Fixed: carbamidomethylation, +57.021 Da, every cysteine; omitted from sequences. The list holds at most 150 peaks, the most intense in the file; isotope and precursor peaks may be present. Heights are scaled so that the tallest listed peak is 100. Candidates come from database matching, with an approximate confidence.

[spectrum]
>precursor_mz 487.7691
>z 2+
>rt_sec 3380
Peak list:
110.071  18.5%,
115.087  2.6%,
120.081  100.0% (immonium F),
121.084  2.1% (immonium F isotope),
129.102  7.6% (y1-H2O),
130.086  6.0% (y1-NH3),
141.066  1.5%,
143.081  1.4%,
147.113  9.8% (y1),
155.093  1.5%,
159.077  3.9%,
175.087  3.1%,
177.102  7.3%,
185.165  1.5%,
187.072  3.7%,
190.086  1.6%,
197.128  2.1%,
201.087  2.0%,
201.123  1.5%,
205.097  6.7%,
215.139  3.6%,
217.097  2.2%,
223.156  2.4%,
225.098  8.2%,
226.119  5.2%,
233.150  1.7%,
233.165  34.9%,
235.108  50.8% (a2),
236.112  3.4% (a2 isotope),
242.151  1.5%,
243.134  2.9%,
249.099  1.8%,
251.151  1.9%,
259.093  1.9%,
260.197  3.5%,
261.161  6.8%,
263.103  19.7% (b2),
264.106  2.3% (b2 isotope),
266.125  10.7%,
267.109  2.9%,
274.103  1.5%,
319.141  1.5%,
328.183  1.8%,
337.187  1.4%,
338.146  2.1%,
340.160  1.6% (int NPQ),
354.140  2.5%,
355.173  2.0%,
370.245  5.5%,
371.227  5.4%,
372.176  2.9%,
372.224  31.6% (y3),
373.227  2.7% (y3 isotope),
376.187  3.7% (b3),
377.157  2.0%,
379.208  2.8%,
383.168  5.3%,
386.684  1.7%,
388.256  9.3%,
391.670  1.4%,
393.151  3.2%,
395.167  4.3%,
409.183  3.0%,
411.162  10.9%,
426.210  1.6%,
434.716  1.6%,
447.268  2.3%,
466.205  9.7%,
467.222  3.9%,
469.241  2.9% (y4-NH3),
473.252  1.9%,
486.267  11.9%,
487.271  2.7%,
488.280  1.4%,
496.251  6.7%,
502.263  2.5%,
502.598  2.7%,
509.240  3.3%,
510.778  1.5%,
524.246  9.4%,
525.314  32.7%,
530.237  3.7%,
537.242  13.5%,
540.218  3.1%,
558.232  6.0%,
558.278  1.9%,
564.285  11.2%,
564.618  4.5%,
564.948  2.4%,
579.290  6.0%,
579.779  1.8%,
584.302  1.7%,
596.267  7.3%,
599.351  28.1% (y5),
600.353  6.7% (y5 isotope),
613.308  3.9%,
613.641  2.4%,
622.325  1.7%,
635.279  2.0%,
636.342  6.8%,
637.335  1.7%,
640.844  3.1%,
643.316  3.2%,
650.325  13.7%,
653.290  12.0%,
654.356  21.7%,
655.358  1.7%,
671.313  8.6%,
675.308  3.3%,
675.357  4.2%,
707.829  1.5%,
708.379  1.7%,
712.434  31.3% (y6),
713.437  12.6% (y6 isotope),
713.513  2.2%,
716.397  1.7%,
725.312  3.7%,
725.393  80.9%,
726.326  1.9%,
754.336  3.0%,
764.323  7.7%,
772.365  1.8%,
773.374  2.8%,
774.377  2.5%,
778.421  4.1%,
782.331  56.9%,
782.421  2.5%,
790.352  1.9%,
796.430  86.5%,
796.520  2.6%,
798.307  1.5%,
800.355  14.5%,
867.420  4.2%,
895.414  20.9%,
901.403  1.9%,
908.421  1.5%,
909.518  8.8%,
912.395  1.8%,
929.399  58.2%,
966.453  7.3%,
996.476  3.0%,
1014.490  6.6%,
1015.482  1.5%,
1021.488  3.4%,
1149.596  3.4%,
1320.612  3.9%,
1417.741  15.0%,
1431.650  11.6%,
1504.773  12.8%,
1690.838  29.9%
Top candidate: DFILNPQK
Confidence: fair
Probable co-eluting peptide: IFGESHIEEIAAEHQLK, 4+, precursor 488.50. Ions: y2 260.197, b2 261.161, y3 388.256, y4 525.314, y5 654.356, b6 671.313, y6 725.393, y7 796.430, y8 909.518, y12 1417.741, y13 1504.773, y15 1690.838

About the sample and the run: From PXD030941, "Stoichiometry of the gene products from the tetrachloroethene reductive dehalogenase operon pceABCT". Peptides were produced with trypsin as the protease. MS/MS acquired on Orbitrap Exploris 480.